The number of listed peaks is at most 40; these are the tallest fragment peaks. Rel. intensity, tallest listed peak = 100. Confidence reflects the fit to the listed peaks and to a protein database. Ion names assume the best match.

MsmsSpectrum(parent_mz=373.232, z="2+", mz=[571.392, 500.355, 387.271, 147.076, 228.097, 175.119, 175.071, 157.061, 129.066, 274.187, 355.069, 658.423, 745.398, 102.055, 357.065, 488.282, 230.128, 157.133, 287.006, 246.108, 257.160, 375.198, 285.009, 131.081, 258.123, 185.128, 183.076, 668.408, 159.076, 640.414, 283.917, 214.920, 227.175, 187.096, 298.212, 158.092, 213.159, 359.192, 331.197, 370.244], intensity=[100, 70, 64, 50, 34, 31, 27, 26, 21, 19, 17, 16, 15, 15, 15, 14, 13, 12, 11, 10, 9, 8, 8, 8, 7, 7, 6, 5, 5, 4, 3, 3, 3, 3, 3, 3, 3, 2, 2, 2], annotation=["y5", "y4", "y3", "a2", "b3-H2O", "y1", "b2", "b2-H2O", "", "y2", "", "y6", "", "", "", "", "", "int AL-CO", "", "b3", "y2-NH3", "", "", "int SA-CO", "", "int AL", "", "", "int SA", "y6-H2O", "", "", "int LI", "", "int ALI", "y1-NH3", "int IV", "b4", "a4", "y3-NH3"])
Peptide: SSALIVR - 0.99
Modifications: none
Chemical formula: C32H60N10O10
Theoretical neutral mass: 744.4494 Da
Explained intensity: 76%
Bond coverage: 6 of 6
Measured neutral mass: 744.449 Da

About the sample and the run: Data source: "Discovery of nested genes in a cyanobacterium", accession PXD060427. Organism of origin: Synechocystis sp. PCC 6803. The study combined ribosome profiling and deep proteomics to identify nested genes in the cyanobacterium Synechocystis sp. PCC 6803. FLAG-tagged proteins, including nested-gene products and their host-gene products, with sfGFP-FLAG as control, were expressed from a rhamnose-inducible plasmid and subjected to anti-FLAG co-immunoprecipitation in triplicate. Sample details: strain: PCC 6803 wild type; material: cells; genotype: wild type carrying rhamnose-inducible FLAG-tagged protein plasmid; medium: CD medium, high-density cultivation; time: 24 h after rhamnose induction; extract: anti-FLAG co-immunoprecipitation eluate. The digesting enzyme was trypsin. The measurements were made on Q Exactive HF. Fragments with a clear isotope pattern were recalculated as singly charged ions.